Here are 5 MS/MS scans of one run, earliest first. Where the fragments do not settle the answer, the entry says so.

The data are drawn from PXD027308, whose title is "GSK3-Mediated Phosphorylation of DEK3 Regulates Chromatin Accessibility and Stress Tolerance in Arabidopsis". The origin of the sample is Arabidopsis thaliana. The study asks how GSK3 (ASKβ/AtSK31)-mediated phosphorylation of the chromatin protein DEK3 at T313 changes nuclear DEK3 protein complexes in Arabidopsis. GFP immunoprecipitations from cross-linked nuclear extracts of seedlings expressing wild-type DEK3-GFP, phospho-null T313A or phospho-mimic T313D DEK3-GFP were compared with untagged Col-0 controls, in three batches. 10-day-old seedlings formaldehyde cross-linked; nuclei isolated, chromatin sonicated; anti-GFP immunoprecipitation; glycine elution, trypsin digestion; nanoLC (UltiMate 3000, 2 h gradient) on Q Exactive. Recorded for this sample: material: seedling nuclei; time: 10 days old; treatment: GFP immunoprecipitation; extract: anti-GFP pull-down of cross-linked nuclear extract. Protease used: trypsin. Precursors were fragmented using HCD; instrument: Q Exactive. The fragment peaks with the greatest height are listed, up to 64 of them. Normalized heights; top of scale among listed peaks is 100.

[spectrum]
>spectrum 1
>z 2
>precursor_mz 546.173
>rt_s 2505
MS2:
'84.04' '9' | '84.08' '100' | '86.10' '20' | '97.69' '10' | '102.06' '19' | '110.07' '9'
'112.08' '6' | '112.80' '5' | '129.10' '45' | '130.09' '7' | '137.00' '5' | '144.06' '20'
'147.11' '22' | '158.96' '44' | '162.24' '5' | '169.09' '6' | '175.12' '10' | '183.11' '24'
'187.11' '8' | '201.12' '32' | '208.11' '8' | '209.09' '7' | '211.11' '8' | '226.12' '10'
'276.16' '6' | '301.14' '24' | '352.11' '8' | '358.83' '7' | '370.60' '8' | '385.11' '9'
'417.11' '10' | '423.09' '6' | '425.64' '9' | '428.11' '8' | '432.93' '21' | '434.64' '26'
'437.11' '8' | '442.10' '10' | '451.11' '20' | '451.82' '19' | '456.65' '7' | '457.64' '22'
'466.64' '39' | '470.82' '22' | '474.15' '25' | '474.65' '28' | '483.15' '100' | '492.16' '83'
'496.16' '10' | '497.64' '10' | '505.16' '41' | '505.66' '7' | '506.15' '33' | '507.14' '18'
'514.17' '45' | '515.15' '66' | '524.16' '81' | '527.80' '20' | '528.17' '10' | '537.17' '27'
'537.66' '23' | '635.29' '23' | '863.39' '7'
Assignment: no peptide assigned

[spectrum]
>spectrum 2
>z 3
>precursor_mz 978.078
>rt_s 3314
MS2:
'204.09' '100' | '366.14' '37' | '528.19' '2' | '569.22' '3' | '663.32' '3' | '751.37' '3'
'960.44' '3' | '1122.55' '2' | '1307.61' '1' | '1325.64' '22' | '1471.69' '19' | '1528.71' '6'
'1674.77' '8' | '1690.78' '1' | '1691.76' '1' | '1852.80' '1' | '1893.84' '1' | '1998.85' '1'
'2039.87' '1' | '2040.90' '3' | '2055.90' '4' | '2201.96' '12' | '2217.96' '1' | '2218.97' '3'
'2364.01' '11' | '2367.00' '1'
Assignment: not identified

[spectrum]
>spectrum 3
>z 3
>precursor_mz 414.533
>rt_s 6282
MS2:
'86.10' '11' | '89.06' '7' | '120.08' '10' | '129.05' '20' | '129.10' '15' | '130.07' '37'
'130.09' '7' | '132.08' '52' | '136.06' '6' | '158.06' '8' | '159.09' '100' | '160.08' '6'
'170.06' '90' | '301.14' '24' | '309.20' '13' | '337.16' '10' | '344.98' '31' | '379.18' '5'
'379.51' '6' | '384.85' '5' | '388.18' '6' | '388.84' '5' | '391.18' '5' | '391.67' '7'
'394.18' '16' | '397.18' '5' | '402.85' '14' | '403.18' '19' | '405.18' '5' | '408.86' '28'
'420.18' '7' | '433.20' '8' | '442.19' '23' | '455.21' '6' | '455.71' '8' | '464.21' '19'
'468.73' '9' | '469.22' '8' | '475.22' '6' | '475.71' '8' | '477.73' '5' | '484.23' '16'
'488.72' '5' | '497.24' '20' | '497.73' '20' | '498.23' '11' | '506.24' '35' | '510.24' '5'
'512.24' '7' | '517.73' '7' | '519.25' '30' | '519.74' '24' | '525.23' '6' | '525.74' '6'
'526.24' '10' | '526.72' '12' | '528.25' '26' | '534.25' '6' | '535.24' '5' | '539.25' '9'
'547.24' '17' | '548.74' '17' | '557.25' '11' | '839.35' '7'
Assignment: no confident match

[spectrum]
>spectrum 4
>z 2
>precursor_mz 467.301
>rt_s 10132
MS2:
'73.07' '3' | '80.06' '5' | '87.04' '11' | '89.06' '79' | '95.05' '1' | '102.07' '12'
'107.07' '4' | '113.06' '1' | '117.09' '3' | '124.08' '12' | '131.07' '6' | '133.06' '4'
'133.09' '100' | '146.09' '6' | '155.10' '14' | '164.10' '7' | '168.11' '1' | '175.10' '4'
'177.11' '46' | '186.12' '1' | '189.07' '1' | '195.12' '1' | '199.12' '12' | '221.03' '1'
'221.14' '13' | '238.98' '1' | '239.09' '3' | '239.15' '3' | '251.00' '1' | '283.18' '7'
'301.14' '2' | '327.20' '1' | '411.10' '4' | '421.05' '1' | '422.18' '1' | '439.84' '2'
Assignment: no confident match

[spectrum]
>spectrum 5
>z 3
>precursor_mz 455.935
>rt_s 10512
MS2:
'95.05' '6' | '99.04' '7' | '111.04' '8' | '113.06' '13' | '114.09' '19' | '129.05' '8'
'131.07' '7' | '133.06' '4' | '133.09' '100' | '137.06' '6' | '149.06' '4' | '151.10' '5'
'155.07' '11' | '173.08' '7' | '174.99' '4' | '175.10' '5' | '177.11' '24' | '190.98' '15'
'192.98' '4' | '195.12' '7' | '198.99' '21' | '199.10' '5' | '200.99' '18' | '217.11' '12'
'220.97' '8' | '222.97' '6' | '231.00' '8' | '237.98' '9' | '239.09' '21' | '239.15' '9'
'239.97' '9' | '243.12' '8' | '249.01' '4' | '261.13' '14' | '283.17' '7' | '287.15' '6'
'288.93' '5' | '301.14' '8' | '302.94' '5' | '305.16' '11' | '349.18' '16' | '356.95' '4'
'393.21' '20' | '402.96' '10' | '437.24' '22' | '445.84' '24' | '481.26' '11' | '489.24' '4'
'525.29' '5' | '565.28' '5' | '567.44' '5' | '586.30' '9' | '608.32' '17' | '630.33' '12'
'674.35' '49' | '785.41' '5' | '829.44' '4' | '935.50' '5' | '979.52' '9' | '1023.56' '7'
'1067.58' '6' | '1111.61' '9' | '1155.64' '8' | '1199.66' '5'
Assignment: unknown